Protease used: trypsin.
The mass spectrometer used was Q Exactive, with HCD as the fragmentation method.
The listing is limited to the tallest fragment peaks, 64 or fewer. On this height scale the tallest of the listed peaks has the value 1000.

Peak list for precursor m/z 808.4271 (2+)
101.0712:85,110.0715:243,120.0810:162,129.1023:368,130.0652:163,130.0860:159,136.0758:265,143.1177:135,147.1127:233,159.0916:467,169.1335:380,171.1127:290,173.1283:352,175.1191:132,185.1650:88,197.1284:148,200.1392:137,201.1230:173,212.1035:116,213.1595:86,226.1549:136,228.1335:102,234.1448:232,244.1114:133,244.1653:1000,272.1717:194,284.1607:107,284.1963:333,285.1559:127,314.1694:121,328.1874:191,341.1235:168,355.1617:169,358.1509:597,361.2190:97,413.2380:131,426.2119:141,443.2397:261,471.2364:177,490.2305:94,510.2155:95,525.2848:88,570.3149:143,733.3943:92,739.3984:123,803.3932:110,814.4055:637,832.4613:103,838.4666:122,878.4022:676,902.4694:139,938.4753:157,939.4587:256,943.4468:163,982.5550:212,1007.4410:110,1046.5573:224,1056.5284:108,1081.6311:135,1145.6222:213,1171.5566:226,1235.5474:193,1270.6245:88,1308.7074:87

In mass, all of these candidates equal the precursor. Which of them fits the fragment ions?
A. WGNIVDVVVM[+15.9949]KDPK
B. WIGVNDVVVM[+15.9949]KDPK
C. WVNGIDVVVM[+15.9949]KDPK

Final answer: A, WGNIVDVVVM[+15.9949]KDPK. Matched b and y ions by option: 9 for A, 6 for B and 6 for C.

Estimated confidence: 99%
Ions assigned: y2 244.1653, b3 358.1509, immonium W 159.0916, y1-H2O 129.1023, a4 443.2397, y1 147.1127, y9 1046.5573, y10 1145.6222, y9-CH4SO 982.5550, internal IVD 328.1874, b4 471.2364, b3-NH3 341.1235, y1-NH3 130.0860, y2-H2O 226.1549, y10-CH4SO 1081.6311, b2 244.1114, internal VDVV 413.2380, internal GNI 285.1559, internal VDV 314.1694, y7 832.4613, internal VM[+15.9949]KD 490.2305, y6 733.3943